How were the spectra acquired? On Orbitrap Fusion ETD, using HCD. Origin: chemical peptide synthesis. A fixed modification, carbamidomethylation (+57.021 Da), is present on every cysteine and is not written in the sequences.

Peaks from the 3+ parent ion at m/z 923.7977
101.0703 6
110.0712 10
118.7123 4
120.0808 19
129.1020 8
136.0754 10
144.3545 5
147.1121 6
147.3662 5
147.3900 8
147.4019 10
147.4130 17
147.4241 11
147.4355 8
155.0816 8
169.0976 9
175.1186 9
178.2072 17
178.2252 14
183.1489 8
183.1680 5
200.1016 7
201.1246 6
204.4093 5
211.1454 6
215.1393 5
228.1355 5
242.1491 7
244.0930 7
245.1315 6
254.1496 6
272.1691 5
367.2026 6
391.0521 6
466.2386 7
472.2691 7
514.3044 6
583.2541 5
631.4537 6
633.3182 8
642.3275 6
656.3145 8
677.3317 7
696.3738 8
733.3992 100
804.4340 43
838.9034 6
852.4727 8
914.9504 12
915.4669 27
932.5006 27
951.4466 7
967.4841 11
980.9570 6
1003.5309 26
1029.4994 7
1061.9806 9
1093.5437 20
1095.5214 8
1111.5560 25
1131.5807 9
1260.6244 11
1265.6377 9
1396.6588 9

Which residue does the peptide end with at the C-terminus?
The residue is arginine (R).

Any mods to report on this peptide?
No, nothing to report.

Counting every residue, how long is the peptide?
26 residues in total.

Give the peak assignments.
| m/z | ion |
|---|---|
| 101.0703 | Q immonium |
| 110.0712 | H immonium |
| 120.0808 | F immonium |
| 136.0754 | Y immonium |
| 155.0816 | internal-PG |
| 169.0976 | internal-AP |
| 175.1186 | y1+ |
| 200.1016 | internal-QA |
| 242.1491 | internal-LQ |
| 245.1315 | internal-ML |
| 367.2026 | y6++ |
| 466.2386 | y3+ |
| 633.3182 | b13++ |
| 656.3145 | internal-PGMLEQ |
| 696.3738 | b6+ |
| 733.3992 | y6+ |
| 804.4340 | y7+ |
| 852.4727 | b8+ |
| 915.4669 | y8-NH3+ |
| 932.5006 | y8+ |
| 967.4841 | b9+ |
| 1003.5309 | y9+ |
| 1093.5437 | b11-H2O+ |
| 1111.5560 | b11+ |
| 1131.5807 | y10+ |
| 1260.6244 | y11+ |
| 1265.6377 | b13+ |
| 1396.6588 | b14+ |

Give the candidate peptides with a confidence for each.
1. GFLQLHGVDGSPGMLEQAQAPGLYQR [0.99]

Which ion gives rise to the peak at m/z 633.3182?
m/z 633.3182 is due to b13++, that is, the first 13 residues (GFLQLHGVDGSPG), charge 2+.

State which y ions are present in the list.
y1, y3, y6, y7, y8, y9, y10 and y11.

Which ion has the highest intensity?
What appears at m/z 733.3992 is y6+, namely the last 6 residues (PGLYQR), charge 1+.